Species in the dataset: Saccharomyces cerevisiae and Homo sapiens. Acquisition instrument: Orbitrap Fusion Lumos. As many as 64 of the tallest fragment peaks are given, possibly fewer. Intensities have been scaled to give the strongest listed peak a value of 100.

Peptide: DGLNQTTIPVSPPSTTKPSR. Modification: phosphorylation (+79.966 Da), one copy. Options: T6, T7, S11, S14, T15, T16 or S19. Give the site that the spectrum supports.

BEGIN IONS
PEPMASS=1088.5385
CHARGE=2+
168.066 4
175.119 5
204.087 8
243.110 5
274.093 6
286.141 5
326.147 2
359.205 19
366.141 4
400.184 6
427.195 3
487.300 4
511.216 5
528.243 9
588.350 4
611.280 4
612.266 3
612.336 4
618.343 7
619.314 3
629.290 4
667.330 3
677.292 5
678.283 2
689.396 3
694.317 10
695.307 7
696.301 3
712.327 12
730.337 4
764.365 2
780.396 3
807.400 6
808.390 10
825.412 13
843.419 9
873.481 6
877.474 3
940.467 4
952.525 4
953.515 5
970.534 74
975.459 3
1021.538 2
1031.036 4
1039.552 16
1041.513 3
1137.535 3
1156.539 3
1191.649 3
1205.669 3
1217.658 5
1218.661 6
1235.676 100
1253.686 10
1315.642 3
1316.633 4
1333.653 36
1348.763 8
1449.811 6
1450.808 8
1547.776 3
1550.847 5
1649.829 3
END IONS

It sits on S11: DGLNQTTIPVS[+79.9663]PPSTTKPSR. Ion(s) y8 at 873.481 and y9 at 970.534: match for S11, no match for S14. For b7 at 730.337, b8 at 843.419 and y12 at 1333.653, S11 gives a match and placement on T7 gives none. A fit to y6 at 689.396, y8 at 873.481 and y9 at 970.534 is obtained with S11 and not with T15.

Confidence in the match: secure, 99%
Interpreted peaks: 175.12 [y1], 243.11 [int NQ], 286.14 [b3], 359.21 [y3], 400.18 [b4], 487.30 [y4], 511.22 [b5-NH3], 528.24 [b5], 588.35 [y5], 611.28 [b6-H2O], 612.27 [b6-NH3], 612.34 [int PPSTTK], 618.34 [y12-H3PO4++], 629.29 [b6], 667.33 [y12++], 689.40 [y6], 712.33 [b7-H2O], 730.34 [b7], 825.41 [b8-H2O], 843.42 [b8], 873.48 [y8], 952.53 [y9-H2O], 953.52 [y9-NH3], 970.53 [y9], 1021.54 [b10-H2O], 1039.55 [b10], 1137.54 [y10], 1235.68 [y12-H3PO4], 1315.64 [y12-H2O], 1316.63 [y12-NH3], 1333.65 [y12], 1348.76 [y13-H3PO4], 1449.81 [y14-H3PO4], 1450.81 [y14-H3PO4 iso1], 1547.78 [y14], 1550.85 [y15-H3PO4]